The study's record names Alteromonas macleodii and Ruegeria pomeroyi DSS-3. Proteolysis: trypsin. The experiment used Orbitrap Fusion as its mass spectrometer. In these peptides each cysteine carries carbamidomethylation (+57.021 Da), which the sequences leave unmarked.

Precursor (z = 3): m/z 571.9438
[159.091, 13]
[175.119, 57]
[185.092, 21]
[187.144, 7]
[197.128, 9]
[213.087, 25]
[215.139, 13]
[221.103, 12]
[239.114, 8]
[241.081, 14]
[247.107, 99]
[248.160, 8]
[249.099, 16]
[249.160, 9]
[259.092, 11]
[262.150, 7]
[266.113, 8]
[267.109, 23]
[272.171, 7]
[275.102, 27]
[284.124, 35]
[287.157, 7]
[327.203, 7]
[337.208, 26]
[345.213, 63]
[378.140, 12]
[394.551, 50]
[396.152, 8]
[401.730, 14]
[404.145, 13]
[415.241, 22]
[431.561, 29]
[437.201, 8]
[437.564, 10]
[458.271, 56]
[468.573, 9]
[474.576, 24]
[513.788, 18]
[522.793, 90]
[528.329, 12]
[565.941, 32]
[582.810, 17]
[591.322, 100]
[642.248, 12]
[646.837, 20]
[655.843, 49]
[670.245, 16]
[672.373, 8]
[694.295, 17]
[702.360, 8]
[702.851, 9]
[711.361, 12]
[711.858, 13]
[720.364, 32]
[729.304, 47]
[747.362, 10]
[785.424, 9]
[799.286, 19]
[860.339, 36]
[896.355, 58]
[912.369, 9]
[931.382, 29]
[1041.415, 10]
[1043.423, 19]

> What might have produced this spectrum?
[Gln->pyro-Glu]-QYEEHELEQITRR
P(correct): 0.99
Alternatives: none

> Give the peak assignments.
175.119 -> y1 | 187.144 -> int(IT-CO) | 197.128 -> int(IT-H2O) | 215.139 -> int(IT) | 239.114 -> int(EH-CO) | 241.081 -> int(EE-H2O) | 247.107 -> a2 | 249.099 -> int(EH-H2O) | 259.092 -> int(EE) | 267.109 -> int(EH) | 275.102 -> b2 | 337.208 -> y5++ | 378.140 -> int(EEH-H2O) | 396.152 -> int(EEH) | 401.730 -> y6++ | 404.145 -> b3 | 415.241 -> y3-NH3 | 437.564 -> y10+++ | 458.271 -> y7++ | 513.788 -> y8-H2O++ | 522.793 -> y8++ | 528.329 -> y4-NH3 | 565.941 -> prec-H2O+++ | 582.810 -> y9-NH3++ | 591.322 -> y9++ | 642.248 -> a5 | 646.837 -> y10-H2O++ | 655.843 -> y10++ | 670.245 -> b5 | 711.361 -> y11-H2O++ | 711.858 -> y11-NH3++ | 720.364 -> y11++ | 785.424 -> y6-NH3 | 799.286 -> b6 | 912.369 -> b7 | 1041.415 -> b8